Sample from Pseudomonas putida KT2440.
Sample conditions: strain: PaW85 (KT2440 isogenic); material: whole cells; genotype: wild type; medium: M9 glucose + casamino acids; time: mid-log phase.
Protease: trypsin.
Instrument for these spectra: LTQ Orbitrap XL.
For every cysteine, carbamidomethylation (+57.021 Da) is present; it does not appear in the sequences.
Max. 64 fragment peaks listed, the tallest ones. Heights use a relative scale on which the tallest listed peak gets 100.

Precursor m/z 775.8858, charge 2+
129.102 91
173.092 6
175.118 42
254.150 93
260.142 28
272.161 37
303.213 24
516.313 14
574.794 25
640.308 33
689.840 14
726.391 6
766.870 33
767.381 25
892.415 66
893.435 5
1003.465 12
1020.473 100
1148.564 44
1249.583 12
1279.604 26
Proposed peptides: {"ATVMKQTCDEVLR": 0.99}
Modifications: only the fixed ones
Formula: C63H111N19O22S2
Monoisotopic mass: 1549.7592 Da
Mass error: -1.4 ppm
Explained intensity: 81%
Bonds covered: 7 of 12
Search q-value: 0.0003
From protein: Citrate synthase (gltA, Q88FA4)
Taxon: Pseudomonas putida
Assignments:
129.102 91 unassigned
173.092 6 b2
175.118 42 y1
254.150 93 b3-H2O
260.142 28 internal MK
272.161 37 b3
303.213 24 unassigned
516.313 14 y4
574.794 25 y9^2
640.308 33 y10^2
689.840 14 y11^2
726.391 6 unassigned
766.870 33 precursor-H2O^2
767.381 25 precursor-NH3^2
892.415 66 y7
893.435 5 unassigned
1003.465 12 y8-NH3
1020.473 100 y8
1148.564 44 y9
1249.583 12 unassigned
1279.604 26 y10